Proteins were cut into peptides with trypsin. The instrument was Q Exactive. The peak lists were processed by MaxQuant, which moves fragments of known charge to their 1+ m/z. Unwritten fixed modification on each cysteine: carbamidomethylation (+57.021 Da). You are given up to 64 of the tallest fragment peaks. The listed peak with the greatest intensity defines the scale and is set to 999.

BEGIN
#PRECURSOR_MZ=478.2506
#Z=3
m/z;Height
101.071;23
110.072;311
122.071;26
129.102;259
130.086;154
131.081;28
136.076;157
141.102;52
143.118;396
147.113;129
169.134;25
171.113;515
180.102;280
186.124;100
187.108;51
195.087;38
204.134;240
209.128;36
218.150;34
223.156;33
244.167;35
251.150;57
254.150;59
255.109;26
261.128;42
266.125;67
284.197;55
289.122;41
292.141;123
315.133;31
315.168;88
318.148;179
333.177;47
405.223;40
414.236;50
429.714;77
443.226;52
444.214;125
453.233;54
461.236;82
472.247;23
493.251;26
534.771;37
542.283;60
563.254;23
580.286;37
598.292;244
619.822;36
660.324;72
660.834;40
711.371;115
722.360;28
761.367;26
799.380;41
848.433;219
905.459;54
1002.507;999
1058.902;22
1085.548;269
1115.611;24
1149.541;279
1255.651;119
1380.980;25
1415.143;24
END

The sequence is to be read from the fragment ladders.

The uncharged mass of the precursor at m/z 478.2506 (3+) is 1431.730 Da.

y series, read from the C-terminus, starting from water plus a proton (19.018):
y1 147.113: +128.095 = K
y2 204.134: +57.021 = G
y3 333.177: +129.043 = E
y4 461.236: +128.059 = Q
y5 598.292: +137.056 = H
y6 711.371: +113.079 = L/I
y7 848.433: +137.062 = H
y8 905.459: +57.026 = G
y9 1002.507: +97.048 = P
y10 1149.541: +147.034 = M(+15.99)
Last y ion to MH+: 283.20 = an open gap

Reading the b ions from the N-terminus, with a proton (1.007) as the start:
b2 171.113: +170.106 = maybe A + V, or G + L/I; order not shown
b3 284.197: +113.084 = L/I
b 722.360: +438.163 = an open gap

Reading, N- to C-terminus: <170.106>LM(+15.99)PGHLHQEGK (unresolved stretches are given as masses). Each L may be isoleucine.

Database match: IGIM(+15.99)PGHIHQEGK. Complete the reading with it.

170.106 = IG (calculated 170.106)
Whole peptide: calculated 1431.729 Da, measured 1431.730.

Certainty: confident
Ion assignments:
1002.507  y9
171.113  b2
143.118  a2
110.072  imm H
1149.541  y10
1085.548  y10-64
129.102  y1-18
598.292  y5
204.134  y2
848.433  y7
318.148  internal GIM(+15.99)
130.086  y1-17
147.113  y1
444.214  y4-17
292.141  internal PGH
1255.651  y12-64
711.371  y6
186.124  y2-18
315.168  y3-18
461.236  y4
660.324  y12^2+
266.125  internal HQ
542.283  b10-17^2+
251.150  internal HI
284.197  b3
905.459  y8
453.233  y8^2+
443.226  y4-18
187.108  y2-17
333.177  y3
261.128  internal IM(+15.99)
405.223  internal PGHI
195.087  internal GH
580.286  y5-18
223.156  internal HI-28
722.360  b7
493.251  y9-17^2+
101.071  imm Q
472.247  precursor-18^3+